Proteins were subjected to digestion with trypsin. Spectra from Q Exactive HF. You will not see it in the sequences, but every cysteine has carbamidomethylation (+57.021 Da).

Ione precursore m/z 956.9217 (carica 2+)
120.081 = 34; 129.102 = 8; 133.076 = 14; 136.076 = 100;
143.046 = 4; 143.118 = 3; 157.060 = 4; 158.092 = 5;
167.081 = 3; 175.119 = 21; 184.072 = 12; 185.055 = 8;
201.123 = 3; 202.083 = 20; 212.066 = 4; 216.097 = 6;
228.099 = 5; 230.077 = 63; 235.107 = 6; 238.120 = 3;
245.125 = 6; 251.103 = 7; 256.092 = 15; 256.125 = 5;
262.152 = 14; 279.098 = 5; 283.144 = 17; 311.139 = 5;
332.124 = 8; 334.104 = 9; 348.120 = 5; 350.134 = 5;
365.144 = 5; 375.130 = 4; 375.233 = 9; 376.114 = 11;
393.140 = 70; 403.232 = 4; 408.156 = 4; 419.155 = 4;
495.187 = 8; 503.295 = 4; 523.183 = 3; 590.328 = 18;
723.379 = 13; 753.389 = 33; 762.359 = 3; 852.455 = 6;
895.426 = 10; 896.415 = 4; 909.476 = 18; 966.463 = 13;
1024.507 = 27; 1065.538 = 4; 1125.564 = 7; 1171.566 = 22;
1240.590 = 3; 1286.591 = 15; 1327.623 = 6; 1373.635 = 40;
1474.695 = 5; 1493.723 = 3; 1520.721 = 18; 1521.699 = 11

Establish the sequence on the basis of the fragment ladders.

Charge 2+ and m/z 956.9217 put the neutral mass of the precursor at 1911.829 Da.

y series, C-terminal end first, starting from the mass of water plus a proton (19.018):
y1 175.119: +156.101 = R
y2 262.152: +87.033 = S
y3 375.233: +113.081 = L/I
y4 503.295: +128.062 = Q
y5 590.328: +87.033 = S
y6 753.389: +163.061 = Y
y7 852.455: +99.066 = V
y8 909.476: +57.021 = G
y9 1024.507: +115.031 = a mass that would fit D
y10 1171.566: +147.059 = F
y11 1286.591: +115.025 = D
y12 1373.635: +87.044 = S
y13 1520.721: +147.086 = F
What remains between the final y ion and the whole peptide (MH+)? 392.12 = an unresolved gap

b ladder (N-terminus first), start = proton (1.007):
b2 230.077: +229.070 = a gap consistent with D + N
b3 393.140: +163.063 = Y

What the steps support is [229.070 Da]YFSDF[115.031 Da]GVYSQLSR; they leave the rest open. Any L could be I.

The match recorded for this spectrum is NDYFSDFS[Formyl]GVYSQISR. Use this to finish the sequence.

229.070: ND, 229.070 by calculation
115.031: S[Formyl], 115.027 by calculation
Its calculated mass is 1911.828 Da, and the precursor gives 1911.829.

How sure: 90%
Identified fragments:
  175.119 y1+ +R
  262.152 y2+ +S
  375.233 y3+ +I
  503.295 y4+ +Q
  590.328 y5+ +S
  753.389 y6+ +Y
  852.455 y7+ +V
  909.476 y8+ +G
  1024.507 y9+ +S[Formyl]
  1171.566 y10+ +F
  1286.591 y11+ +D
  1373.635 y12+ +S
  1520.721 y13+ +F
  230.077 b2+ +ND
  393.140 b3+ +Y
  158.092 y1-NH3+
  245.125 y2-NH3+
  212.066 b2-H2O+
  375.130 b3-H2O+
  376.114 b3-NH3+
  523.183 b4-NH3+
  202.083 a2+
  365.144 a3+
  201.123 int IS
  216.097 int SQ
  235.107 int FS
  251.103 int YS
  279.098 int DY
  283.144 int YF-CO
  311.139 int YF
  332.124 int FSD-H2O
  350.134 int FSD
  120.081 immonium F
  136.076 immonium Y